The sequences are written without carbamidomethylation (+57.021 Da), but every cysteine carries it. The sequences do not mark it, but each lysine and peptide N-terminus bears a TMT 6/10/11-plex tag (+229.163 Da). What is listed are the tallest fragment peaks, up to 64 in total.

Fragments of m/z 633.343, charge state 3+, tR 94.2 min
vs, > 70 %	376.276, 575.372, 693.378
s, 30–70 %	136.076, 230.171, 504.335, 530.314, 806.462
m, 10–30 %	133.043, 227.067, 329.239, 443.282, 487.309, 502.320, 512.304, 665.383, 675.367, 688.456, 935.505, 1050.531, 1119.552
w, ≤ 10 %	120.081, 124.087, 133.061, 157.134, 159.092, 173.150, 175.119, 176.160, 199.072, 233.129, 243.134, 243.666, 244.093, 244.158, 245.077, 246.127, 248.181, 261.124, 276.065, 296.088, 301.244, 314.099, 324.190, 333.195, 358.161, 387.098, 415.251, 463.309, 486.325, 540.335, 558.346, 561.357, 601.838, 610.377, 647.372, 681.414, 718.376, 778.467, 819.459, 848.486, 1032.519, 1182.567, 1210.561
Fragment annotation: 376.276 = y1 | 504.335 = y2 | 575.372 = y3 | 688.456 = y4 | 848.486 = y5 | 329.239 = b1 | 443.282 = b2 | 530.314 = b3 | 693.378 = b4 | 806.462 = b5 | 935.505 = b6 | 1050.531 = b7 | 1210.561 = b8 | 486.325 = y2-H2O | 487.309 = y2-NH3 | 244.158 = y2-NH3++ | 558.346 = y3-NH3 | 512.304 = b3-H2O | 675.367 = b4-H2O | 1032.519 = b7-H2O | 301.244 = a1 | 502.320 = a3 | 665.383 = a4 | 778.467 = a5 | 1182.567 = a8 | 227.067 = internal ED-H2O | 243.134 = internal IE | 245.077 = internal ED | 276.065 = internal DC | 358.161 = internal IED | 133.043 = Imm-C(cam) | 136.076 = Imm-Y | 230.171 = cleaved tag
Rank 1: VNSYIEDCIAQK, 99%
Calculated mass: 1897.0021 Da; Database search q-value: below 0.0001; Protein match: Vacuolar protein sorting-associated protein 33A (Vps33a, Q9D2N9); Taxon: Mus musculus; Observed mass: 1897.007 Da

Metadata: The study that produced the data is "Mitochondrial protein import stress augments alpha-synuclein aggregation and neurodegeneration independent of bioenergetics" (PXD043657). The material is from Mus musculus. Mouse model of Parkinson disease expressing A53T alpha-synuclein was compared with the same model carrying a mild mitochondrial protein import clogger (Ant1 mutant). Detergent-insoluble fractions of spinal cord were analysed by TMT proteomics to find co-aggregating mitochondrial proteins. The proteins underwent trypsin digestion. Source instrument: Orbitrap Fusion Lumos.